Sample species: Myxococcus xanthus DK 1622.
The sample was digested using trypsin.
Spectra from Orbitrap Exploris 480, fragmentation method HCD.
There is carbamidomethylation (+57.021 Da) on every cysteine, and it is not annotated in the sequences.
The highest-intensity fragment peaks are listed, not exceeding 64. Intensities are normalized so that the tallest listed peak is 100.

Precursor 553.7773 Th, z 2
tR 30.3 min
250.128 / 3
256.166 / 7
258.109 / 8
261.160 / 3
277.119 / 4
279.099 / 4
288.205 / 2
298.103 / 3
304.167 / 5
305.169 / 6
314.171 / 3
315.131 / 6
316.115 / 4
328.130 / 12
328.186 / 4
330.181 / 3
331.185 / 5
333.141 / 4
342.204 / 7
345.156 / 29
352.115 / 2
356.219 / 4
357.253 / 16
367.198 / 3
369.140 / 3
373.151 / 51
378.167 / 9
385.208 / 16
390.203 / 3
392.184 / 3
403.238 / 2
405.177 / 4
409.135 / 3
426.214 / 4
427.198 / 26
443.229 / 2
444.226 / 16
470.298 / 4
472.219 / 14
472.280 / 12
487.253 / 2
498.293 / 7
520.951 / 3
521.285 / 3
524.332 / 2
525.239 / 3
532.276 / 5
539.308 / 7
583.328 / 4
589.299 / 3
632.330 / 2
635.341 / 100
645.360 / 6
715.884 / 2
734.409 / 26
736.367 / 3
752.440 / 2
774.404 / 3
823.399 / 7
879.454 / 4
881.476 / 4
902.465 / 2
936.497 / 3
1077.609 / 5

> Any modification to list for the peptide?
Yes. The peptide carries the following: cyclisation to pyroglutamate on the N-terminus.

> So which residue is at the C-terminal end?
Lysine (K)

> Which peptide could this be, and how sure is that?
[Gln->pyro-Glu]-QNFVYDIPK
Est. probability: 0.98
Not ruled out: none in contention

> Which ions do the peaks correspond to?
357.253: y3+ +IPK, 472.280: y4+ +D, 635.341: y5+ +Y, 734.409: y6+ +V, 881.476: y7+ +F, 373.151: b3+ +[Gln->pyro-Glu]-QNF, 472.219: b4+ +V, 345.156: a3+, 444.226: a4+, 279.099: int. YD, 378.167: int. VYD, 392.184: int. YDI, 525.239: int. FVYD